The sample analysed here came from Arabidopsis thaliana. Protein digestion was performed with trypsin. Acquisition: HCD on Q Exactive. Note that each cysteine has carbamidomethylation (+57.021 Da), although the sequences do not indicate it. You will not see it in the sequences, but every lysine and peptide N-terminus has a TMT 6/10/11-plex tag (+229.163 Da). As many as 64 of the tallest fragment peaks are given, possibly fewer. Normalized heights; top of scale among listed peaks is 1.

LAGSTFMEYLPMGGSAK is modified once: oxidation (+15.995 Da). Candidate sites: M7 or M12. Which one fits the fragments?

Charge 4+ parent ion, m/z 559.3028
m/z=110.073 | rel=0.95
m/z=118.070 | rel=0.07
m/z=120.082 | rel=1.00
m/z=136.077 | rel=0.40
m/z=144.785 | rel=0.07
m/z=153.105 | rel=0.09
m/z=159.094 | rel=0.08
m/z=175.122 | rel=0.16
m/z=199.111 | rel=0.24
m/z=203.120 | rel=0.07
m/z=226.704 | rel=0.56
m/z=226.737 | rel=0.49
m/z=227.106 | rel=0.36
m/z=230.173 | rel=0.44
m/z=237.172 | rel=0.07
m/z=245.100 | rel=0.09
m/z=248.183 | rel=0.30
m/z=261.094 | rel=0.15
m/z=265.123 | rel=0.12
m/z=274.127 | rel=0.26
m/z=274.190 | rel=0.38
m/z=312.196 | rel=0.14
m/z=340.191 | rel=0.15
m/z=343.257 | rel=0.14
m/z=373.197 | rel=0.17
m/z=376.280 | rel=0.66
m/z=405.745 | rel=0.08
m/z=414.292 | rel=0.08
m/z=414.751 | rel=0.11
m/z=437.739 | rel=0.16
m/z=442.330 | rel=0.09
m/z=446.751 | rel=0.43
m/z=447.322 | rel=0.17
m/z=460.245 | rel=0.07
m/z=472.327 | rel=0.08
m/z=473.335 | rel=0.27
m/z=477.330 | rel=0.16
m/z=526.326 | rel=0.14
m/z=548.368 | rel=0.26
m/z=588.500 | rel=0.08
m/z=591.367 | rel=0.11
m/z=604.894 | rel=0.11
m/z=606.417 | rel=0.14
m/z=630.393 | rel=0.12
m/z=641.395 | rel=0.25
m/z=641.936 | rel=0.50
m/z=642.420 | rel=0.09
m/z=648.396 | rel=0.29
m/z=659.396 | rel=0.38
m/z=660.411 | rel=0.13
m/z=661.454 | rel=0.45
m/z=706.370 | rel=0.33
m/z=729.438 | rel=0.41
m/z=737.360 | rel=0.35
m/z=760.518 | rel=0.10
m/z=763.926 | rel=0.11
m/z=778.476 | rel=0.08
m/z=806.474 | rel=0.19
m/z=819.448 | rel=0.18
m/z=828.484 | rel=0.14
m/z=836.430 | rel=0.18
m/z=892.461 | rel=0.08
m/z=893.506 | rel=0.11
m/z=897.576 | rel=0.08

y7++ at 446.751 and y7 at 892.461 will fit M12 but will not fit M7. M12 carries the modification: LAGSTFMEYLPM[Oxidation]GGSAK.

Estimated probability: 0.90
Other candidates: LAGSTFM[Oxidation]EYLPMGGSAK (prob. 0.05)
Identified fragments for the leading candidate:
ion	m/z
F immonium	120.082
Y immonium	136.077
tag ion	230.173
b1	343.257
y1	376.280
b2	414.292
y7-CH4SO++	414.751
y7-H2O++	437.739
y7++	446.751
y2	447.322
y4	591.367
y5-H2O	630.393
b5-H2O	641.395
y5	648.396
b5	659.396
b5 13C	660.411
y11-NH3++	706.370
a6	778.476
b6	806.474
y7-CH4SO	828.484
y7	892.461